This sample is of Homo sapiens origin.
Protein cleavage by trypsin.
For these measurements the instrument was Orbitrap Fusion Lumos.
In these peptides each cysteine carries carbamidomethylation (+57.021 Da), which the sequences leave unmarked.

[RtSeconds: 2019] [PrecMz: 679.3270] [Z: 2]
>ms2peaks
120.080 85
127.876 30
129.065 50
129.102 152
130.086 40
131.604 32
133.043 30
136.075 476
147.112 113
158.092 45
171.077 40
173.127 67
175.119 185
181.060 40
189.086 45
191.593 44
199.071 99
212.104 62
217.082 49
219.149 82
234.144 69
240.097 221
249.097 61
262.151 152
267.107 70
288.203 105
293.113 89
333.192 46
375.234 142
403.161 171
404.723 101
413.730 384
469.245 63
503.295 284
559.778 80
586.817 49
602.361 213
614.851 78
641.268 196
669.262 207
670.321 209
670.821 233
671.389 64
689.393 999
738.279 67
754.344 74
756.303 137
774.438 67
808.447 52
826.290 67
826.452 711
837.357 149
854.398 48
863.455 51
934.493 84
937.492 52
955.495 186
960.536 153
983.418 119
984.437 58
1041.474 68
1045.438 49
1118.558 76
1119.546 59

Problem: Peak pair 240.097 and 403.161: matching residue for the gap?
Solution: The gap comes to 163.064. The residue that fits is tyrosine (Y), residue mass 163.063.

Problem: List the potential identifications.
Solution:
#1 (pyro)-QQYEHSVQISR (0.99)

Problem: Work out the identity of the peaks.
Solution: y1 at 175.12; y2 at 262.15; y3 at 375.23; y4 at 503.30; y5 at 602.36; y6 at 689.39; y7 at 826.45; y7^2 at 413.73; y8 at 955.50; y9 at 1118.56; y9^2 at 559.78; b2 at 240.10; b3 at 403.16; b5 at 669.26; b8 at 983.42; y1-17 at 158.09; y6-18 at 671.39; y7-18 at 808.45; y7-18^2 at 404.72; y8-18 at 937.49; y8-18^2 at 469.25; b6-18 at 738.28; b7-18 at 837.36; a2 at 212.10; a5 at 641.27; prec-18^2 at 670.32; prec-17^2 at 670.82; EH-18 internal at 249.10; EH internal at 267.11; YE internal at 293.11; imm. Y at 136.08

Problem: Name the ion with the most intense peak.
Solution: The ion observed at m/z 689.393 is y6. It represents the last 6 residues (SVQISR), charge 1+.

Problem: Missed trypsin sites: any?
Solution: None.

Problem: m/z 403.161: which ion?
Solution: It is b3 at m/z 403.161: the first 3 residues (QQY), charge 1+.

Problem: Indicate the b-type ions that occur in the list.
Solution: b2, b3, b5 and b8.